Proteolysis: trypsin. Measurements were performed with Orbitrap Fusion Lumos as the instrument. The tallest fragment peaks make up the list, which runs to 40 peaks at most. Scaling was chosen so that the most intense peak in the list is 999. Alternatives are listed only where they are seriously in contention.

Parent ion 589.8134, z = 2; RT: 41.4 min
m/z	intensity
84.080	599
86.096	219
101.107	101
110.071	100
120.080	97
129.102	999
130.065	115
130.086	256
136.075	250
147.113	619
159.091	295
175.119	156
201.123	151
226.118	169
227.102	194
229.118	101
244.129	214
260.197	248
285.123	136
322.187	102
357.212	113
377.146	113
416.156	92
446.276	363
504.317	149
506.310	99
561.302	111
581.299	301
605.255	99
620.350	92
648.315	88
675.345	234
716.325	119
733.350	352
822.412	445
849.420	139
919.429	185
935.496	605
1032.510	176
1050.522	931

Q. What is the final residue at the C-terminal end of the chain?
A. Lysine (K)

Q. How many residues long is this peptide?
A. 9 residues in total.

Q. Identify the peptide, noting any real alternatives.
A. KDLFNDWLK
Assignment confidence: 99%

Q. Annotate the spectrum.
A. immonium K-NH3 = 84.080 | immonium L/I = 86.096 | a1 = 101.107 | immonium F = 120.080 | y1-H2O = 129.102 | y1-NH3 = 130.086 | y1 = 147.113 | immonium W = 159.091 | internal-DL-CO = 201.123 | b2-H2O = 226.118 | b2-NH3 = 227.102 | internal-DL = 229.118 | b2 = 244.129 | y2 = 260.197 | b3 = 357.212 | internal-FND = 377.146 | internal-NDW = 416.156 | y3 = 446.276 | y4 = 561.302 | p-NH3 2+ = 581.299 | y5 = 675.345 | b6-NH3 = 716.325 | b6 = 733.350 | y6 = 822.412 | b7 = 919.429 | y7 = 935.496 | b8 = 1032.510 | y8 = 1050.522

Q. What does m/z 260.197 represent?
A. The peak at m/z 260.197 is y2: the last 2 residues (LK), charge 1+.